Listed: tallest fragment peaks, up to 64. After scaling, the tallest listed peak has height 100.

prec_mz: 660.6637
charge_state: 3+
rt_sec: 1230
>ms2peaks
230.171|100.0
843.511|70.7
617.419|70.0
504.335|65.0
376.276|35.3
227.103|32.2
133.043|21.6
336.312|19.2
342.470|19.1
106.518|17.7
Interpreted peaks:
* 376.276 = y1 +K(+229.16)
* 504.335 = y2 +Q
* 617.419 = y3 +L
* 843.511 = y5 +PE
* 227.103 = internal PE
* 133.043 = Imm-C(cam)
* 230.171 = tag ion
Best candidate: (+229.16)-NC(+57.02)VGTSEC(+57.02)PELQK(+229.16) - 90%
Mods: a TMT 6/10/11-plex tag on the N-terminus, carbamidomethylation on C2, carbamidomethylation on C8 and a TMT 6/10/11-plex tag on K13; Molecular formula: C76[13C]8H140N20[15N]2O28S2; Calculated mass: 1978.9858 Da; Precursor error: -8.3 ppm; Matched intensity: 88%; Bonds covered: 4 of 12; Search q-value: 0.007; Protein match: Uncharacterized protein si:ch211-14a17.10 isoform X1 (si:ch211-14a17.10, A0AC58HQF3); Residues: 687-699; Protein's organism: Danio rerio; Observed mass: 1978.969 Da; Residues the ladder does not order: N1-C8, P9-E10

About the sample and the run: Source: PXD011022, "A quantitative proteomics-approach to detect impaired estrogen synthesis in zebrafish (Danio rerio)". Material from Danio rerio was analysed. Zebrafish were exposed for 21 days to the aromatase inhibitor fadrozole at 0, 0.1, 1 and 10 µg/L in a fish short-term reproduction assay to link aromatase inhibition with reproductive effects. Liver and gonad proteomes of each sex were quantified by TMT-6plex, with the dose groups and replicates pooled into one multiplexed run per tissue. Sample conditions: material: liver; time: 21 days exposure. Digestion: trypsin. MS instrument: Q Exactive.